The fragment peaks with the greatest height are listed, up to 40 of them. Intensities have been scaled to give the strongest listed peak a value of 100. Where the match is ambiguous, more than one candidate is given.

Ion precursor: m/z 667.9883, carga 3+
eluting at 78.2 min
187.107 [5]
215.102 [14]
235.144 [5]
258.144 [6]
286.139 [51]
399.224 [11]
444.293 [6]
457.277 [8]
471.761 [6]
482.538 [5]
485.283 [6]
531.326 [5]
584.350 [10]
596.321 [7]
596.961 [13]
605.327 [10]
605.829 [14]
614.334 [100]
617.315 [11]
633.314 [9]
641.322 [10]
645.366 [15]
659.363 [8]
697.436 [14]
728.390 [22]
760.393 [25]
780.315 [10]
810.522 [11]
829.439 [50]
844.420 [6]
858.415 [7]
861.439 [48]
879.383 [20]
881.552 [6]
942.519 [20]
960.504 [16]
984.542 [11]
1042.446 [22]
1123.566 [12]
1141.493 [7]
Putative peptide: SKDGNDYVYVTDNSGVIR
P(correct): 90%
Other possibilities: none in contention
Modified residues: none
Formula: C85H132N24O32
Theoretical neutral mass: 2000.9439 Da
Precursor mass error: -0.4 ppm
Bonds covered: 8 of 17
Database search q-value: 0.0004
Neutral mass: 2000.943 Da
Order not shown by the fragments: S1-Y7, G15-R18
Annotation:
ion	m/z
y_4	444.293
y_5	531.326
y_6	645.366
y_7	760.393
b_7	780.315
y_8-NH3	844.420
y_8	861.439
b_8	879.383
y_9	960.504
b_9	1042.446
y_10	1123.566

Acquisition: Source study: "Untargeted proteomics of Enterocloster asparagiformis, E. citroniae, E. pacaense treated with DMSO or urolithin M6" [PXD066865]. Sample details: material: cell lysate; treatment: vehicle (DMSO); time: 4 h. Digestion was done with trypsin. Source instrument: Orbitrap Fusion.